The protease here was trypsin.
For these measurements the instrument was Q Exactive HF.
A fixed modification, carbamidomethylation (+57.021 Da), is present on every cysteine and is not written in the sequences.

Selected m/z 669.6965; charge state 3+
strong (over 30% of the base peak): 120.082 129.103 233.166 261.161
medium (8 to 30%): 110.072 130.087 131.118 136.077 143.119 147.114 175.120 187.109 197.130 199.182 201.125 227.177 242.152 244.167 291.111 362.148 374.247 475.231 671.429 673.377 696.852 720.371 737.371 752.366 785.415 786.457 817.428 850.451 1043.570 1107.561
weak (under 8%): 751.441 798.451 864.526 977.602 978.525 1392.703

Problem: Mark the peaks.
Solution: 147.114: y1; 244.167: y2; 737.371: y6; 850.451: y7; 978.525: y8; 1107.561: y9; 1392.703: y12; 696.852: y12++; 817.428: y14++; 261.161: b2; 374.247: b3; 129.103: y1-H2O; 130.087: y1-NH3; 673.377: y6-CH4SO; 786.457: y7-CH4SO; 752.366: y13-NH3++; 233.166: a2; 199.182: int LI-CO; 227.177: int LI; 242.152: int LQ; 120.082: imm(F)

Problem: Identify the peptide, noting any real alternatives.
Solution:
* FLILQGEVEQIAM[+15.9949]M[+15.9949]KPK	99%